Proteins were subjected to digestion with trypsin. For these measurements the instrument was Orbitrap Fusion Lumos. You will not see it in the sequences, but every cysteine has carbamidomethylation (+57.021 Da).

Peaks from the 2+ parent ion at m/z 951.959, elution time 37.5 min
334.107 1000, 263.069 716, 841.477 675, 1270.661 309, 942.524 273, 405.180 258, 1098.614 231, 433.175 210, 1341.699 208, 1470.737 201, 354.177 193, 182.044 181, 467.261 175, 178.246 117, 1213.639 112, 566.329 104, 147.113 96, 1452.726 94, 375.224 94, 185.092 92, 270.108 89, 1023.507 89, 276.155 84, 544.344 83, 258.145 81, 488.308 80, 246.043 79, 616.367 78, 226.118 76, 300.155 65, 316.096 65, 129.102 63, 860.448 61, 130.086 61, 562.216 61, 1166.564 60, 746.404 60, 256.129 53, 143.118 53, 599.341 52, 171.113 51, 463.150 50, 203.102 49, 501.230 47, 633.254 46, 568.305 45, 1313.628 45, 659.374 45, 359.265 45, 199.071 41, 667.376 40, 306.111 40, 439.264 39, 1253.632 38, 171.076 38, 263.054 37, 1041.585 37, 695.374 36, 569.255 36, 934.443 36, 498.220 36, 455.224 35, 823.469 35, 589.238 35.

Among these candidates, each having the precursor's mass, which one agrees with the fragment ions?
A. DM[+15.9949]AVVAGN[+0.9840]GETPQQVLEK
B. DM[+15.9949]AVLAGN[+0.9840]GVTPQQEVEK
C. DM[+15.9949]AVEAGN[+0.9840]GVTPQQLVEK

Answer: C, DM[+15.9949]AVEAGN[+0.9840]GVTPQQLVEK. Looking at matched b and y ions, we get 10 for A, 7 for B and 18 for C.

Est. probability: 99%
Explained peaks:
129.102: y(1)-18
130.086: y(1)-17
143.118: int(AV-28)
147.113: y(1)
171.113: int(AV)
199.071: b(2)-64
226.118: int(PQ)
258.145: y(2)-18
263.069: b(2)
270.108: b(3)-64
276.155: y(2)
300.155: int(AVE)
306.111: a(3)
316.096: b(3)-18
334.107: b(3)
354.177: int(PQQ)
375.224: y(3)
405.180: a(4)
433.175: b(4)
455.224: int(TPQQ)
467.261: int(PQQL)
488.308: y(4)
498.220: b(5)-64
562.216: b(5)
566.329: int(PQQLV)
569.255: b(6)-64
599.341: y(5)-17
616.367: y(5)
633.254: b(6)
695.374: int(PQQLVE)
823.469: y(7)-18
841.477: y(7)
942.524: y(8)
1041.585: y(9)
1098.614: y(10)
1213.639: y(11)
1253.632: y(12)-17
1270.661: y(12)
1341.699: y(13)
1452.726: y(14)-18
1470.737: y(14)